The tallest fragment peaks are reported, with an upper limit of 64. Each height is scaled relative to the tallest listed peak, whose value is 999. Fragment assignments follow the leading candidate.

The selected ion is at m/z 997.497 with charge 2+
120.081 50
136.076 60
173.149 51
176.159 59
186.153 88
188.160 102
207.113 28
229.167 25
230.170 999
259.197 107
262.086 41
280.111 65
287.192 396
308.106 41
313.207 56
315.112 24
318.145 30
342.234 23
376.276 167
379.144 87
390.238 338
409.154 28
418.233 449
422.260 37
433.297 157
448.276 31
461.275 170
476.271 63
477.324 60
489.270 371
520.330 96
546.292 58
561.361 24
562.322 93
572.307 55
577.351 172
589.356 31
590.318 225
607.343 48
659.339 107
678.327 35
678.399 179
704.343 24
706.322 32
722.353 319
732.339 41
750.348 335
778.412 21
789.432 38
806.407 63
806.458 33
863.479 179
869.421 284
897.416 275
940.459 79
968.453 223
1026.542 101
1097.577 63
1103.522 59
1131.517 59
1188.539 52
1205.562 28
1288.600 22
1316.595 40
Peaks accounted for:
mz,ion
376.276,y1
433.297,y2
520.330,y3
577.351,y4
678.399,y5
806.458,y6
863.479,y7
1026.542,y8
1097.577,y9
287.192,b1
418.233,b2
489.270,b3
590.318,b4
750.348,b5
897.416,b6
968.453,b7
1131.517,b8
1188.539,b9
1316.595,b10
789.432,y6-NH3
572.307,b4-H2O
732.339,b5-H2O
259.197,a1
390.238,a2
461.275,a3
562.322,a4
722.353,a5
869.421,a6
940.459,a7
1103.522,a8
1288.600,a10
262.086,internal TC[Carbamidomethyl]
280.111,internal C[Carbamidomethyl]F-CO
308.106,internal C[Carbamidomethyl]F
379.144,internal C[Carbamidomethyl]FA
409.154,internal TC[Carbamidomethyl]F
120.081,imm. F
136.076,imm. Y
230.170,intact tag
Peptide call: [TMT6plex]-GMATC[Carbamidomethyl]FAYGQTGSGK[TMT6plex]
Match confidence: near certain, 99%
Modifications: a TMT 6/10/11-plex tag on the N-terminus, carbamidomethylation on C5 and a TMT 6/10/11-plex tag on K15; Molecular formula: C80[13C]8H138N20[15N]2O26S2; Cleavages seen: 14 of 14; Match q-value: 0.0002; Order taken from the database: none

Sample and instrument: Sample origin: Rattus norvegicus. Sample details: material: whole brain. Cleavage enzyme: trypsin. MS instrument: Orbitrap Fusion | fragmentation: HCD.